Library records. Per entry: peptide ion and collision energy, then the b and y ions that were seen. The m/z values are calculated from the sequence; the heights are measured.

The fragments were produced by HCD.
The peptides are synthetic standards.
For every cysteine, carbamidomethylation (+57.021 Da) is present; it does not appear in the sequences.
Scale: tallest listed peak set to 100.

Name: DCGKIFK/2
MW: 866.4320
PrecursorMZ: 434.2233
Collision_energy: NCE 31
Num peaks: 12
147.113 76 y1
276.065 34 b2
294.181 76 y2
333.086 8 b3
376.710 79 y6 2+
407.265 29 y3
461.181 11 b4
535.360 6 y4
574.265 28 b5
592.382 100 y5
721.334 17 b6
752.412 12 y6

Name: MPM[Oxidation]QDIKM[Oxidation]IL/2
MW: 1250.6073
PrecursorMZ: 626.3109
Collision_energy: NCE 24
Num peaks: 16
132.102 9 y1
229.101 4 b2
245.186 13 y2
392.221 7 y3
504.222 23 b8 2+
512.264 12 y8 2+
520.316 11 y4
560.764 100 b9 2+
619.221 13 b5
633.400 4 y5
732.305 18 b6
748.427 4 y6
860.400 38 b7
876.486 4 y7
1007.436 12 b8
1023.521 7 y8

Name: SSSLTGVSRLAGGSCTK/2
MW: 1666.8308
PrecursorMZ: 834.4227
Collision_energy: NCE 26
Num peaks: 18
147.113 21 y1
248.160 17 y2
408.191 19 y3
552.245 19 y5
596.809 24 y12 2+
609.266 95 y6
680.303 27 y7
703.875 18 y14 2+
747.391 81 y15 2+
793.387 23 y8
875.458 26 b9
988.542 22 b10
1036.520 53 y10
1059.579 100 b11
1192.610 67 y12
1260.654 27 b14
1293.658 28 y13
1420.685 23 b15

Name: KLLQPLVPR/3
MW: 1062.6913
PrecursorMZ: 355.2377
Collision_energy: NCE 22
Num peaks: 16
136.589 2 y2 2+
175.119 12 y1
186.124 2 y3 2+
242.168 8 b4 2+
242.666 2 y4 2+
272.172 81 y2
290.694 13 b5 2+
291.192 65 y5 2+
347.237 3 b6 2+
355.270 26 b3
371.240 100 y3
483.329 62 b4
484.324 39 y4
580.382 20 b5
581.377 57 y5
693.466 18 b6

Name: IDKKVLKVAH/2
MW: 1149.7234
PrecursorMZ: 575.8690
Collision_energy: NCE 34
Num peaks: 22
156.077 100 y1
227.114 38 y2
229.118 5 b2
326.182 13 y3
357.213 5 b3
397.766 8 y7 2+
454.277 14 y4
461.813 61 y8 2+
462.816 8 b8 2+
485.308 8 b4
498.334 1 b9 2+
519.327 20 y9 2+
567.361 35 y5
584.377 17 b5
666.430 40 y6
697.461 8 b6
794.525 28 y7
825.556 3 b7
922.620 4 y8
924.624 7 b8
995.661 13 b9
1037.647 3 y9

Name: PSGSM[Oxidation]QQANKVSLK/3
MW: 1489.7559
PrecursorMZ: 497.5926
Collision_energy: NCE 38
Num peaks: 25
147.113 100 y1
185.092 29 b2
242.114 11 b3
260.197 36 y2
329.146 32 b4
344.721 3 y6 2+
347.229 91 y3
380.240 3 y7 2+
446.297 43 y4
476.181 27 b5
508.298 4 y9 2+
572.774 4 b11 2+
574.392 22 y5
581.816 6 y10 2+
604.240 12 b6
625.332 5 y11 2+
653.843 7 y12 2+
688.435 32 y6
697.359 14 y13 2+
732.298 7 b7
759.472 58 y7
803.335 6 b8
887.531 20 y8
917.378 6 b9
1015.589 10 y9

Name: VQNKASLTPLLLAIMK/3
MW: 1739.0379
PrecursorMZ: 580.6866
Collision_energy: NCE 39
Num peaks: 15
147.113 100 y1
228.134 68 b2
278.153 73 y2
342.177 12 b3
391.237 35 y3
449.793 29 y8 2+
462.274 52 y4
470.267 26 b9 2+
470.272 26 b4
575.359 60 y5
628.341 31 b6
688.443 79 y6
801.527 45 y7
842.473 16 b8
898.579 62 y8

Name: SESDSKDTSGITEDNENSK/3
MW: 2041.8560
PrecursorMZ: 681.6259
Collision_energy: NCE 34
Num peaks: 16
147.113 9 y1
217.082 19 b2
234.145 16 y2
348.188 24 y3
468.699 7 y8 2+
477.230 11 y4
591.273 29 y5
604.768 8 b12 2+
634.268 8 b6
706.300 74 y6
749.295 10 b7
835.343 55 y7
936.391 100 y8
994.396 40 b10
1107.480 16 b11
1208.528 6 b12

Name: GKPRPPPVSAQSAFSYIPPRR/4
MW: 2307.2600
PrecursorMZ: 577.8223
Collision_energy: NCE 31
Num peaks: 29
175.119 9 y1
186.124 18 b2
263.166 4 y4 2+
268.669 2 b5 2+
317.195 10 b6 2+
319.708 1 y5 2+
365.722 13 b7 2+
415.256 7 b8 2+
439.278 4 b4
444.756 4 y7 2+
458.772 4 b9 2+
494.290 4 b10 2+
525.326 10 y4
553.809 10 y9 2+
557.626 2 b16 3+
558.320 3 b11 2+
559.302 3 y15 3+
597.325 35 y10 2+
624.004 3 y17 3+
637.354 2 b13 2+
661.354 25 y11 2+
696.873 13 y12 2+
708.388 100 y19 3+
740.389 40 y13 2+
789.923 5 y14 2+
829.504 6 b8
838.449 5 y15 2+
935.502 9 y17 2+
987.573 3 b10

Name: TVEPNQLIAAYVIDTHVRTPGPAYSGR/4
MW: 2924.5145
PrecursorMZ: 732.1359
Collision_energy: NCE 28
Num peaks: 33
175.119 7 y1
201.123 92 b2
330.166 35 b3
354.177 2 y7 2+
466.913 5 y13 3+
505.255 2 y14 3+
531.278 6 y10 2+
542.950 8 y15 3+
575.973 9 y16 3+
580.812 12 y11 2+
630.327 11 y17 3+
649.342 11 y12 2+
654.006 16 y18 3+
669.320 8 b6
677.685 53 y19 3+
699.865 31 y13 2+
715.380 41 y20 3+
753.074 20 y21 3+
757.379 30 y14 2+
782.404 7 b7
804.400 6 y8
813.921 37 y15 2+
815.436 6 b23 3+
833.775 7 y23 3+
863.455 32 y16 2+
866.126 100 y24 3+
909.140 15 y25 3+
944.987 32 y17 2+
980.505 38 y18 2+
1016.024 74 y19 2+
1072.566 44 y20 2+
1129.108 10 y21 2+
1193.137 5 y22 2+

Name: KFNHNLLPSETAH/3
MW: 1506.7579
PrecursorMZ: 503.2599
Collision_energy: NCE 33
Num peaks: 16
156.077 100 y1
227.114 19 y2
264.140 4 b4 2+
276.171 1 b2
321.161 67 b5 2+
328.162 14 y3
377.703 39 b6 2+
390.214 1 b3
434.245 6 b7 2+
457.204 6 y4
527.273 12 b4
544.236 17 y5
616.805 1 y11 2+
641.289 61 y6
754.399 17 b6
867.484 4 b7